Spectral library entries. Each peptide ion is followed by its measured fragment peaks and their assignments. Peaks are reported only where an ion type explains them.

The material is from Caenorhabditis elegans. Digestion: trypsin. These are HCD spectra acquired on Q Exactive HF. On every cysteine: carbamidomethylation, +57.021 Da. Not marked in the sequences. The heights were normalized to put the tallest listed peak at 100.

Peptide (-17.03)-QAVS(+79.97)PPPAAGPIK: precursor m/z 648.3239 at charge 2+
[
129.103, 7 y1-H2O
147.113, 24 y1
169.097, 7 internal PA
264.134, 7 b3-H2O
351.168, 12 b4-H3PO4
448.221, 28 b5-H3PO4
485.307, 8 y5
508.296, 9 y11-H3PO4^2
599.337, 32 precursor-H3PO4^2
653.399, 29 y7
750.453, 100 y8
847.505, 8 y9
]
ID confidence: high, 99%

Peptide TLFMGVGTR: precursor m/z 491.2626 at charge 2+
[
72.081, 25 imm. V
74.060, 9 a1
86.096, 76 imm. L/I
120.081, 27 imm. F
175.120, 6 y1
187.144, 100 a2
215.139, 38 b2
333.190, 7 y3
489.279, 32 y5
620.317, 24 y6
767.388, 47 y7
]
ID confidence: high, 99%